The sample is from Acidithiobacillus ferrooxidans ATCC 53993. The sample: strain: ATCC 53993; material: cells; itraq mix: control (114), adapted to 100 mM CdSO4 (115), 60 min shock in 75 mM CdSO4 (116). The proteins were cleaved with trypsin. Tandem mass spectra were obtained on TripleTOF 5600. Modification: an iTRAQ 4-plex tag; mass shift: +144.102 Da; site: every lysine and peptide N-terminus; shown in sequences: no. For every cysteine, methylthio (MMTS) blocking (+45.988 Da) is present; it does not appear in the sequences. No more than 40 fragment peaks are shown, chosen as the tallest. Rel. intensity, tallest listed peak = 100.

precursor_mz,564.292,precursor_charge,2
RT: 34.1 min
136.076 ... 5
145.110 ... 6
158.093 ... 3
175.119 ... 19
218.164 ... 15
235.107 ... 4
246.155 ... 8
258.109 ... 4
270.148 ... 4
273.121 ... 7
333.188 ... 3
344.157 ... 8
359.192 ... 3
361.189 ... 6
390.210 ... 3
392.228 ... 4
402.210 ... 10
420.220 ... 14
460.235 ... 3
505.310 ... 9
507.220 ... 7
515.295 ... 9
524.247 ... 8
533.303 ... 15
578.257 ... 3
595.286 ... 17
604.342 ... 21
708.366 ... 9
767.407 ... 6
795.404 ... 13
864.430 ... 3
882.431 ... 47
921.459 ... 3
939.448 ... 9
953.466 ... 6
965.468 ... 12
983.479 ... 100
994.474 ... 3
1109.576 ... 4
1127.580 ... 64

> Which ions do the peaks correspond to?
y1	175.119
y3	361.189
y4	524.247
y5	595.286
y6	708.366
y7	795.404
y8	882.431
b1	246.155
b2	333.188
b3	420.220
b4	533.303
b5	604.342
b6	767.407
b8	953.466
y1-NH3	158.093
y2-NH3	273.121
y3-NH3	344.157
y4-NH3	507.220
y5-NH3	578.257
y8-H2O	864.430
b3-H2O	402.210
b4-H2O	515.295
a1	218.164
a3	392.228
a4	505.310
precursor	1127.580
int. AY	235.107
int. SSLA	359.192
imm. Y	136.076
intact tag	145.110

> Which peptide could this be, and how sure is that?
TSSLAYADR
Estimated probability: 0.99

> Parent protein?
superoxide dismutase (DN052_16265, A0A2W1KBL1), residues 53 to 61.

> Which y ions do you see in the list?
y1, y3, y4, y5, y6, y7 and y8.

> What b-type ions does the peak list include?
b1, b2, b3, b4, b5, b6 and b8.